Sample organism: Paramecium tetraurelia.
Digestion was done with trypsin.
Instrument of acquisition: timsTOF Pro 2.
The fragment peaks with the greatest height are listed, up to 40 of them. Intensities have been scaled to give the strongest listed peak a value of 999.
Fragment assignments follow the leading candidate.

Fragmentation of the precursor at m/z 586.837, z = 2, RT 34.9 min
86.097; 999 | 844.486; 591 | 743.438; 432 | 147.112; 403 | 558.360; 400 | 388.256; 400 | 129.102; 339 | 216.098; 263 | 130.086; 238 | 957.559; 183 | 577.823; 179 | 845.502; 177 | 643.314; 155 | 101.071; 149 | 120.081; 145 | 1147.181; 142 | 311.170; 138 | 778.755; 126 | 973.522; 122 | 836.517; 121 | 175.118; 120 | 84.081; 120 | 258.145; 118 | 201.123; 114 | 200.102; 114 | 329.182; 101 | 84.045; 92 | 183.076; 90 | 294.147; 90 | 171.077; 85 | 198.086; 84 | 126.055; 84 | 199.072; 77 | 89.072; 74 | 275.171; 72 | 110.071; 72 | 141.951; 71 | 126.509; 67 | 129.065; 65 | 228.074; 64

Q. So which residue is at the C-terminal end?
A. Lysine (K)

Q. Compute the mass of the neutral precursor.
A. 1171.659 Da, from (m/z − 1.00728) × 2.

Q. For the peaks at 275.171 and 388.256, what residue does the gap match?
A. Taking the difference yields 113.085, in agreement with leucine or isoleucine (L/I), residue mass 113.084.

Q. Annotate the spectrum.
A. Q-NH3 immonium (84.045); K-NH3 immonium (84.081); L/I immonium (86.097); a1 (101.071); y1-H2O (129.102); y1-NH3 (130.086); y1 (147.112); b2-H2O (198.086); b2-NH3 (199.072); internal-SL (201.123); b2 (216.098); y2-NH3 (258.145); y2 (275.171); b3-H2O (311.170); b3 (329.182); y3 (388.256); y5 (558.360); prec-H2O++ (577.823); y7 (743.438); y8 (844.486)

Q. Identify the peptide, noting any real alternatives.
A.
1. QSLTGQGILQK | confident

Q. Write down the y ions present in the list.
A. y1, y2, y3, y5, y7 and y8.

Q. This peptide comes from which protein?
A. RAP domain-containing protein (GSPATT00013473001, A0D4Q9), residues 986 to 996.

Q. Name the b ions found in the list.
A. b2 and b3.